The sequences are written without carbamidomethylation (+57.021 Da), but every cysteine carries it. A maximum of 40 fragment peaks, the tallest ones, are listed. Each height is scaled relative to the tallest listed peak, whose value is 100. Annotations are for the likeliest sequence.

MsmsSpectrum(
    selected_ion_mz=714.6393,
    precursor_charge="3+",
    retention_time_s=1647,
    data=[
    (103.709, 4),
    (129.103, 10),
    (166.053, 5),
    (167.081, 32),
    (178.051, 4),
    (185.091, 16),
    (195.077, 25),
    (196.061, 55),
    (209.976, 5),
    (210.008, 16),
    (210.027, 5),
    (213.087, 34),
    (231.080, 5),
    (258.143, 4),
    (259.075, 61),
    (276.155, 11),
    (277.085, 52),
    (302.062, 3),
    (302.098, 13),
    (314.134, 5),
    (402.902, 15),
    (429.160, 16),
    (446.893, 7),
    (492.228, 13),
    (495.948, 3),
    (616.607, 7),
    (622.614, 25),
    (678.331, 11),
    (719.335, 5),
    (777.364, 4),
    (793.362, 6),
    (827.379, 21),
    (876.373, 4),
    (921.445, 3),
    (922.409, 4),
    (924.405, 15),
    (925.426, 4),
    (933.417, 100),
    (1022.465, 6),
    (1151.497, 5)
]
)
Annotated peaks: 276.155 (y2+), 492.228 (y4+), 678.331 (y6+), 793.362 (y7+), 1022.465 (y9+), 1151.497 (y10+), 719.335 (y13++), 827.379 (y15++), 933.417 (y17++), 622.614 (y17+++), 277.085 (b2+), 129.103 (y1-H2O+), 258.143 (y2-H2O+), 876.373 (y16-NH3++), 924.405 (y17-H2O++), 213.087 (b2-CH4SO+), 259.075 (b2-H2O+), 314.134 (int(PDT)), 429.160 (int(PDTD))
Suggested sequence: EM[+15.9949]PDTDTGKETQDSVSEEK
Confidence in the match: firm
Modified residues: oxidation on M2
Molecular formula: C84H136N22O41S
Bond coverage: 9 of 18
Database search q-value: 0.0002
Measured neutral mass: 2140.896 Da
Residues whose order the peaks leave open: E1-M2, P3-D4, T5-D6, T7-K9, T11-Q12, S14-V15, S16-E17, E18-K19

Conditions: Organism: Arabidopsis thaliana. Conditions of this sample: strain: Columbia-0; genotype: wild type. Proteolytic enzyme: trypsin. Fragmentation was carried out by HCD, with Q Exactive HF as the instrument.